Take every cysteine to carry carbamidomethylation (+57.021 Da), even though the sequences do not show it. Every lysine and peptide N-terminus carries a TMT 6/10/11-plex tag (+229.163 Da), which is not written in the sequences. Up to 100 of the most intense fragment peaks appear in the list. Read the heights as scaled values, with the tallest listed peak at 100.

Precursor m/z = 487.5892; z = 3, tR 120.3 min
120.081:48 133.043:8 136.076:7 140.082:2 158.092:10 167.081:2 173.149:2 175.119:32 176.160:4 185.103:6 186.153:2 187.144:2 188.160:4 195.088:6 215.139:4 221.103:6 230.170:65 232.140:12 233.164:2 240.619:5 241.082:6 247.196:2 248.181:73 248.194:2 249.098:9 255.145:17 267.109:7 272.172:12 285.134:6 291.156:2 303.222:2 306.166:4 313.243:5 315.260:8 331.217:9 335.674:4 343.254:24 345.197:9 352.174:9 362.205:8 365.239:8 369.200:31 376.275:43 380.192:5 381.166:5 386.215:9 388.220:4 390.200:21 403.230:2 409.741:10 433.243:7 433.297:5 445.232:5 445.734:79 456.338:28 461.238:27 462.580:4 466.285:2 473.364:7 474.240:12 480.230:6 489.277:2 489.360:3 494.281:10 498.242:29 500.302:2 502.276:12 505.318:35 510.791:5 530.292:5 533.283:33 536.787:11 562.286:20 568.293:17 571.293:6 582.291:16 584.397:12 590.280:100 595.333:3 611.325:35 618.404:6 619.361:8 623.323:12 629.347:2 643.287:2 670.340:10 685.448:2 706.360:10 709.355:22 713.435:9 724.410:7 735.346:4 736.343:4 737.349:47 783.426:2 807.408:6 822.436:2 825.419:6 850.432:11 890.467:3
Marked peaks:
175.119 y1+
232.140 y2+
369.200 y3+
185.103 y3++
498.242 y4+
611.325 y5+
306.166 y5++
724.410 y6+
390.200 b1+
461.238 b2+
590.280 b3+
737.349 b4+
850.432 b5+
158.092 y1-NH3+
352.174 y3-NH3+
480.230 y4-H2O+
240.619 y4-H2O++
362.205 a1+
433.243 a2+
562.286 a3+
709.355 a4+
822.436 a5+
380.192 int. LEH
120.081 immonium F
133.043 immonium C(cam)
230.170 intact tag
First choice: CAEFILEHGR
How sure: 99%
Error: +0.9 ppm | Cleavages seen: 9 of 9 | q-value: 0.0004 | Source protein: Rho GTPase-activating protein 25 (ARHGAP25, P42331) | Protein positions: 183-192 | Protein's organism: Homo sapiens | Neutral mass: 1459.746 Da

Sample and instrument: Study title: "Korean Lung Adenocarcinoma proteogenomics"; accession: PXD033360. Organism of origin: Homo sapiens. Sample conditions: material: lung tissue; clinical group: never-smoker lung adenocarcinoma without EGFR or ALK alteration; extract: tryptic peptides, high-pH reversed-phase fraction, global proteome; fraction: 9. The digesting enzyme was trypsin. The instrument was Q Exactive, and the fragmentation method was HCD.